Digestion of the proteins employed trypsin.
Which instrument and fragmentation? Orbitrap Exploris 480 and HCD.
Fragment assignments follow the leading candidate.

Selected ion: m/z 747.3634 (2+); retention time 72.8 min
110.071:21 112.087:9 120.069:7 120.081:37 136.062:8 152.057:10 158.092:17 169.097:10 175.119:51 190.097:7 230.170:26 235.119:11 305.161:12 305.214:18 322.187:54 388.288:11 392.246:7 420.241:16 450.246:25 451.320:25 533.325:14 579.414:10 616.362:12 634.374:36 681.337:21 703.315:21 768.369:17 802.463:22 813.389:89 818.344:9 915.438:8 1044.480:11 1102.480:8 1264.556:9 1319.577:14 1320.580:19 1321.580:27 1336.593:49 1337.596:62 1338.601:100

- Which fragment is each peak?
  - 175.119: y1
- 322.187: y2
- 450.246: y3
- 813.389: y6
- 1102.480: y9
- 392.246: b1
- 681.337: b4
- 768.369: b5
- 915.438: b6
- 1044.480: b7
- 158.092: y1-NH3
- 305.161: y2-NH3
- 112.087: imm. R-NH3
- 120.081: imm. F
- 305.214: tag ion

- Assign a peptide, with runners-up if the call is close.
  (+304.21)-SSSDSFEQFR, probability 0.99

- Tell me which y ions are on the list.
  y1, y2, y3, y6 and y9.

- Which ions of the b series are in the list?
  b1, b4, b5, b6 and b7.

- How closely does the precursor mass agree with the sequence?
  Calculation gives m/z 747.3632, hence an error of +0.2 ppm.